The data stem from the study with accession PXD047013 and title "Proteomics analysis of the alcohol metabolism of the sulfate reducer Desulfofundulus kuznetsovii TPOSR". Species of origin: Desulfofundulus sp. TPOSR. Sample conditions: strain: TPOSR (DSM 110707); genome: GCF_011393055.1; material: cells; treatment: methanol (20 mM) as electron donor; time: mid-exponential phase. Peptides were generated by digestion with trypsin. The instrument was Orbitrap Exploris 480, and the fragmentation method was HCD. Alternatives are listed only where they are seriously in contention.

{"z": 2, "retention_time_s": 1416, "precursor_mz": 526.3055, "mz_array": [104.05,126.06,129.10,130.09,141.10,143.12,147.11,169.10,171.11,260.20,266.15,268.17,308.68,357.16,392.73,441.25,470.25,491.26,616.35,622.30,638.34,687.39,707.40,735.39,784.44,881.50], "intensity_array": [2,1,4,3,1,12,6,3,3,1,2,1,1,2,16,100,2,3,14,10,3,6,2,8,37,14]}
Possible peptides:
1. GLPPAPQMIK, 0.99
Theoretical neutral mass: 1050.5896 Da | Matched intensity: 95% | Bonds covered: 6 of 9 | Measured neutral mass: 1050.596 Da | Peptide ends: one end was not made by the enzyme | Stretches of unproven order: G1-L2, P6-M8
Peak identities: 147.11 (y1); 260.20 (y2); 616.35 (y5); 308.68 (y5++); 687.39 (y6); 784.44 (y7); 392.73 (y7++); 881.50 (y8); 441.25 (y8++); 171.11 (b2); 268.17 (b3); 129.10 (y1-H2O); 130.09 (y1-NH3); 143.12 (a2); 141.10 (internal-PA-CO); 169.10 (internal-PA); 266.15 (internal-PPA); 357.16 (internal-PQM); 470.25 (internal-PQMI); 491.26 (internal-PPAPQ); 622.30 (internal-PPAPQM); 638.34 (internal-PAPQMI); 104.05 (imm. M)